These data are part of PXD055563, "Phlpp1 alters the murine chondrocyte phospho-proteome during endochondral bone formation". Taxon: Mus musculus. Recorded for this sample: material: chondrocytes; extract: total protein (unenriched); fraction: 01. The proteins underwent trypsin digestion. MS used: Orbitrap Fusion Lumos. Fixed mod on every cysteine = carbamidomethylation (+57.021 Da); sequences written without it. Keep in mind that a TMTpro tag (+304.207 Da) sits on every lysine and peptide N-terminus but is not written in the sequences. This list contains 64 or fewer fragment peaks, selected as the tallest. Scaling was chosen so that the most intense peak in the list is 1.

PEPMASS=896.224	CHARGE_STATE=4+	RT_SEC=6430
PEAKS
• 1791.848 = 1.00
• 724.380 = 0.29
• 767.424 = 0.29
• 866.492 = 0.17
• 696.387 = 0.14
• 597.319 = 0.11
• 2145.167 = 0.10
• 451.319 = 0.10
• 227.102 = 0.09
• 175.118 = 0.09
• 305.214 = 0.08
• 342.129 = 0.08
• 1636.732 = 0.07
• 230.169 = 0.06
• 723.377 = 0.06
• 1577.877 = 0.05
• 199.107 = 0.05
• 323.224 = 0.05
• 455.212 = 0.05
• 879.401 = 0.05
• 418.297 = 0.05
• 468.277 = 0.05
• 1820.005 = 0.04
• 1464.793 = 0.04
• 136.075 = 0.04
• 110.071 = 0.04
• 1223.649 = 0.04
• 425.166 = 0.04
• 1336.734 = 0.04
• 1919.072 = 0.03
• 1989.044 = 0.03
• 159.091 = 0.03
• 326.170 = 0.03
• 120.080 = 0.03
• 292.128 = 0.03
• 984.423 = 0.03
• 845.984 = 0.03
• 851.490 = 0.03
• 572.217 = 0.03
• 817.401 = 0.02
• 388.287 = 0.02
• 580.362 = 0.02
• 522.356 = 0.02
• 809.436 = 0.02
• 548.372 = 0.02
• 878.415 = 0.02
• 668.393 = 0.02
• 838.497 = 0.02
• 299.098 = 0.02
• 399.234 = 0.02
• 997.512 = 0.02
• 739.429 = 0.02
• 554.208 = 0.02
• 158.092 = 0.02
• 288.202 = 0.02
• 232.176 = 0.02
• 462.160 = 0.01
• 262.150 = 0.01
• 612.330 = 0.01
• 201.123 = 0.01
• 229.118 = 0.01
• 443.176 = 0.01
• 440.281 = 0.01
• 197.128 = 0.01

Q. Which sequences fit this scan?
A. YEVAVPEDTEPEVEILQISAVDRDEK
P(correct): 0.99
Other possibilities: none

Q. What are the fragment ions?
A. 767.424 is b4; 866.492 is b5; 696.387 is b3; 597.319 is b2; 2145.167 is y16; 451.319 is y1; 227.102 is int. PE; 305.214 is intact tag; 342.129 is int. PED; 1577.877 is y11; 199.107 is int. PE-CO; 455.212 is int. EPEV; 468.277 is b1; 1820.005 is y13; 1464.793 is y10; 136.075 is immonium Y; 1223.649 is y8; 1336.734 is y9; 1919.072 is y14; 326.170 is int. VPE; 845.984 is y12^2; 851.490 is y4; 572.217 is int. PEDTE; 580.362 is y2; 668.393 is a3; 838.497 is a5; 739.429 is a4; 612.330 is y8^2; 201.123 is int. IS; 229.118 is int. EV; 443.176 is int. PEDT; 440.281 is a1; 197.128 is int. VP

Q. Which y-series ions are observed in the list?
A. y1, y2, y4, y8, y9, y10, y11, y12, y13, y14 and y16.

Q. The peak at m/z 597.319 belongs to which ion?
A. The peak at m/z 597.319 is assigned to b2, which represents the first 2 residues (YE), charge 1+.

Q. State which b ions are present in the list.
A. b1, b2, b3, b4 and b5.